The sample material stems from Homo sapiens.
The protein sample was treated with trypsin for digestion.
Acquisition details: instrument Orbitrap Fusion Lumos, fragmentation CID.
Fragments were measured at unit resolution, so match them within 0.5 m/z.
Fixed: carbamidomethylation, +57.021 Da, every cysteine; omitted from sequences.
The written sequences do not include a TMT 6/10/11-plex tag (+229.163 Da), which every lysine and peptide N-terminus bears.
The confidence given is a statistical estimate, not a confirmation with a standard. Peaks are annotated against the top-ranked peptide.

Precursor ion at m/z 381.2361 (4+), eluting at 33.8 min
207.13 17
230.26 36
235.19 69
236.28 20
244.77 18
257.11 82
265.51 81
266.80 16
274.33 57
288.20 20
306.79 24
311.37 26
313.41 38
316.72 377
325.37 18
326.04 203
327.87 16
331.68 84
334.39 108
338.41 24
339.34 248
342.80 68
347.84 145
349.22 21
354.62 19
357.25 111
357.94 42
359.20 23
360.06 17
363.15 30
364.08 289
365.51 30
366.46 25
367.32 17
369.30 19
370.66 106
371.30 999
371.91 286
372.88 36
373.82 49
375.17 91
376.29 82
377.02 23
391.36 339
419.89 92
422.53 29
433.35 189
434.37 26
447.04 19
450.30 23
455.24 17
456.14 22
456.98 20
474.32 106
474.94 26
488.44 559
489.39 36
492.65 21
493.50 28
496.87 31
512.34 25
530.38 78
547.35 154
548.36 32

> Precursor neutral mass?
Applying (m/z − 1.00728) × 4 yields 1520.915 Da.

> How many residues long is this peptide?
9 residues long.

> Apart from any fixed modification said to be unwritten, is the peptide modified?
No, there is none to report.

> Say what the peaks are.
433.35 -> y2 +GK, 547.35 -> y3 +N, 391.36 -> y5++ +PH, 371.30 -> b4++, 419.89 -> b5++ +P, 488.44 -> b6++ +H, 326.04 -> b6+++, 364.08 -> b7+++ +N, 434.37 -> y2 M+1, 548.36 -> y3 M+1

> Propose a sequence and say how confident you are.
RILEPHNGK
Probability: 0.99
Other contenders: n/a

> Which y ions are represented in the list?
y2, y3 and y5.

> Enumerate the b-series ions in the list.
b4, b5, b6 and b7.